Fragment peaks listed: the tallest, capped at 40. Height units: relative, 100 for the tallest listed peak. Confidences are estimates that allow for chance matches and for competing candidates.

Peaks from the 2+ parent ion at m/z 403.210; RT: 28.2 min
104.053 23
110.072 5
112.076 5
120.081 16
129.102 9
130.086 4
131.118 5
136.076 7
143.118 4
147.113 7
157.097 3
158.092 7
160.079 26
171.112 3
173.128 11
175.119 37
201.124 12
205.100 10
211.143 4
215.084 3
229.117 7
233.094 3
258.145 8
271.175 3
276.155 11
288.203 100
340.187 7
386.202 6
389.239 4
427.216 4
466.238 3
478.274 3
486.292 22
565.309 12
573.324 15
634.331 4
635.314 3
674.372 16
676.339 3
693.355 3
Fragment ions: immonium M at 104.053, y1-18 at 129.102, y1-17 at 130.086, y1 at 147.113, a2 at 205.100, b2-18 at 215.084, b2 at 233.094, y2-18 at 258.145, y2 at 276.155, internal PLE at 340.187, y3 at 389.239, internal SPLE at 427.216, y4 at 486.292, y5 at 573.324, y6 at 674.372
Matches:
* MTSPLEK (near certain, 99%)
Mods: none
Calculated monoisotopic mass: 804.4051 Da
Share of listed intensity explained: 33%
Protein match: NAD-dependent malic enzyme, mitochondrial (ME2, P23368)
Location: 75-81
Observed mass: 804.405 Da
Residues whose order the peaks leave open: none

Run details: Species: Homo sapiens. Peptides were generated by digestion with trypsin. Recorded with HCD fragmentation (instrument: Q Exactive Plus).